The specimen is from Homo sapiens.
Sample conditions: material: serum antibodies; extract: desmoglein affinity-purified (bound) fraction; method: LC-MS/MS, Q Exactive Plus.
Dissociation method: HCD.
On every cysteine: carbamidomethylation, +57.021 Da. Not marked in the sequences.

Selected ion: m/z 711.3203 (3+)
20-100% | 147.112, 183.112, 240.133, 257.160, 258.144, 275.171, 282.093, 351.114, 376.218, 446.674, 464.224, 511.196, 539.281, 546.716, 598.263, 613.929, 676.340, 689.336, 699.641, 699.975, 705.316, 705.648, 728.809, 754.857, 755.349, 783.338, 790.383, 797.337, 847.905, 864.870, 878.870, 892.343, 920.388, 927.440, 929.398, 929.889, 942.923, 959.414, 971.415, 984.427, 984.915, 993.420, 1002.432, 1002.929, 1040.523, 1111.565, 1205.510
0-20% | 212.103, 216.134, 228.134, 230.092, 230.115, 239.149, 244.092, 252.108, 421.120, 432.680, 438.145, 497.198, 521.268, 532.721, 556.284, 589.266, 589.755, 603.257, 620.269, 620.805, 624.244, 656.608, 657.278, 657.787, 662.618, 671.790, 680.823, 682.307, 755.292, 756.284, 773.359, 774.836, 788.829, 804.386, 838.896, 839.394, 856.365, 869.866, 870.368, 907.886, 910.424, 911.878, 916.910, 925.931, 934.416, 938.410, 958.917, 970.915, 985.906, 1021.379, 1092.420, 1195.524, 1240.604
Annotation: 147.112 [y1+], 212.103 [int. TQ-H2O], 230.115 [int. TQ], 252.108 [int. HN], 257.160 [y2-H2O+], 258.144 [y2-NH3+], 275.171 [y2+], 376.218 [y3+], 438.145 [b3+], 446.674 [b7++], 464.224 [y7++], 511.196 [b8++], 521.268 [y4-H2O+], 539.281 [y4+], 546.716 [b9++], 556.284 [y9++], 603.257 [b10++], 620.805 [y10++], 624.244 [b5+], 671.790 [b11++], 676.340 [y5+], 680.823 [y11-NH3++], 689.336 [y11++], 705.316 [prec-H2O+++], 705.648 [prec-NH3+++], 728.809 [b12++], 754.857 [y12++], 755.292 [b6+], 773.359 [y6-NH3+], 788.829 [b13-NH3++], 790.383 [y6+], 797.337 [b13++], 804.386 [y13++], 838.896 [y14-H2O++], 839.394 [y14-NH3++], 847.905 [y14++], 869.866 [b14-H2O++], 870.368 [b14-H2O++ iso1], 878.870 [b14++], 892.343 [b7+], 910.424 [y7-NH3+], 920.388 [b15-H2O++], 927.440 [y7+], 929.398 [b15++], 984.915 [b16-NH3++], 993.420 [b16++], 1021.379 [b8+], 1040.523 [y8+], 1092.420 [b9+], 1111.565 [y9+], 1205.510 [b10+], 1240.604 [y10+]
Plausible peptides:
#1 [Carbamyl]-FSCSVMHEALHNHYTQK | 0.99
Monoisotopic mass: 2130.9364 Da
Bond coverage: 14 of 16
Measured neutral mass: 2130.939 Da
Order not fixed by the main ion series: F1-C3